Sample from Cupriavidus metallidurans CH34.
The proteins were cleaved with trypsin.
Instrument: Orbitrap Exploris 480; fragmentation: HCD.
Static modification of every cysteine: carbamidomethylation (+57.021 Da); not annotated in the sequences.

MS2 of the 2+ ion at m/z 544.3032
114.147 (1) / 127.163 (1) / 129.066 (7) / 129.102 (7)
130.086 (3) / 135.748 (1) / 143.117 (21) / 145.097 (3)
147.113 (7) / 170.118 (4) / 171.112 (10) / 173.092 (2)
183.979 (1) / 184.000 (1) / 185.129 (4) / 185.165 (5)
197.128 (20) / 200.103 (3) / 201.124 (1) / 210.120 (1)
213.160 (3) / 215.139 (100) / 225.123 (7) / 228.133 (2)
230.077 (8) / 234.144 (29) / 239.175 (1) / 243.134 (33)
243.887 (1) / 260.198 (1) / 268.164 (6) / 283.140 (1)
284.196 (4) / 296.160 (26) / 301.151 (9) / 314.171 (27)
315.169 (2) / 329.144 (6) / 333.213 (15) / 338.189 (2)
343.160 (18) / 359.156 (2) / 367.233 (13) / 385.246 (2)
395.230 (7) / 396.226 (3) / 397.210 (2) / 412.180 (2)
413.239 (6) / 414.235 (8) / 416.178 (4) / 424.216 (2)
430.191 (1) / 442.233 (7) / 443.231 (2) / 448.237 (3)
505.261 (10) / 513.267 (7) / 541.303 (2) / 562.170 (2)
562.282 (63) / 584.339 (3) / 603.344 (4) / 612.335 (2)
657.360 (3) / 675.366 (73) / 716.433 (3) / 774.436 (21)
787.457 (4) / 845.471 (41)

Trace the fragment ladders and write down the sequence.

The precursor at m/z 544.3032 with charge 2+ has a neutral mass of 1086.592 Da.

From the C-terminus, the y series, with water plus one proton (19.018) as its origin:
y1 147.113: +128.095 = K
y2 234.144: +87.031 = S
y3 333.213: +99.069 = V
y4 448.237: +115.024 = D
y5 505.261: +57.024 = G
y6 562.282: +57.021 = G
y7 675.366: +113.084 = L/I
y8 774.436: +99.070 = V
y9 845.471: +71.035 = A
From the end of the y ladder to the whole peptide (MH+): 242.13 = a gap, perhaps E + L/I, or K + N

b ions, from the N-terminus, starting at a proton (1.007):
b2 243.134: +242.127 = a gap, perhaps E + L/I, or K + N
b3 314.171: +71.037 = A
b4 413.239: +99.068 = V

Result: [gap 242.127]AVLGGDVSK, incomplete where a mass is shown. Any L could be I.

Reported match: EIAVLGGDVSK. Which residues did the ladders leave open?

242.127 = EI (calculated 242.127)
The whole peptide comes to 1086.592 Da, against 1086.592 measured.

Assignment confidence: firm
Peaks accounted for:
y1: 147.113
y2: 234.144
y3: 333.213
y4: 448.237
y5: 505.261
y6: 562.282
y7: 675.366
y7++: 338.189
y8: 774.436
y9: 845.471
b2: 243.134
b3: 314.171
b4: 413.239
y1-H2O: 129.102
y1-NH3: 130.086
y7-H2O: 657.360
y9-H2O++: 414.235
b2-H2O: 225.123
b3-H2O: 296.160
b4-H2O: 395.230
a2: 215.139
a4: 385.246
internal AV-CO: 143.117
internal AV: 171.112
internal IA: 185.129
internal VL-CO: 185.165
internal VL: 213.160
internal LGG: 228.133
internal GGD: 230.077
internal IAV: 284.196
internal GGDV: 329.144
internal LGGD: 343.160
internal GDVS: 359.156